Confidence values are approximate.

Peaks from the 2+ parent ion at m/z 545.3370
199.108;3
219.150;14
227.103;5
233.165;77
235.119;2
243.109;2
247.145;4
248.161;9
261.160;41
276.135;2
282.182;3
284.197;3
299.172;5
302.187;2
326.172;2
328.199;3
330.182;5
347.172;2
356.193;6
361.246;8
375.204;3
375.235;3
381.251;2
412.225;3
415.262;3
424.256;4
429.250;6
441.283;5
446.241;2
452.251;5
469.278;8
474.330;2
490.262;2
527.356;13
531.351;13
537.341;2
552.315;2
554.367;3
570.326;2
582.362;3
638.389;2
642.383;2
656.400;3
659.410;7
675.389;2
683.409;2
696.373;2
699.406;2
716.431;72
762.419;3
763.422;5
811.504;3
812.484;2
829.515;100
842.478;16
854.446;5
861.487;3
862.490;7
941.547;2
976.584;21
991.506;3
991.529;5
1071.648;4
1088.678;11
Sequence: LFLGQGLITK
P(correct): 99%
Also possible: none found
Modified residues: none; Molecular formula: C52H88N12O13; Monoisotopic mass: 1088.6594 Da; Intensity explained: 67%; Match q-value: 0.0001; Order not fixed by the main ion series: T9-K10
Fragment matches: y2 = 248.161, y3 = 361.246, y4 = 474.330, y5 = 531.351, y6 = 659.410, y7 = 716.431, y8 = 829.515, y8^2+ = 415.262, y9 = 976.584, b2 = 261.160, y6-17 = 642.383, y7-17 = 699.406, y8-18 = 811.504, y8-17 = 812.484, a2 = 233.165, internal-GQG = 243.109, internal-GLI = 284.197, internal-LGQ = 299.172, internal-LGQG = 356.193, internal-FLGQ = 446.241

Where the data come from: Taxonomy: Saccharomyces cerevisiae. Conditions of this sample: material: affinity pull-down eluate. Digestion protease: trypsin. Instrument: Orbitrap Fusion Lumos. Where isotope peaks gave a fragment's charge, it was converted to its singly charged m/z.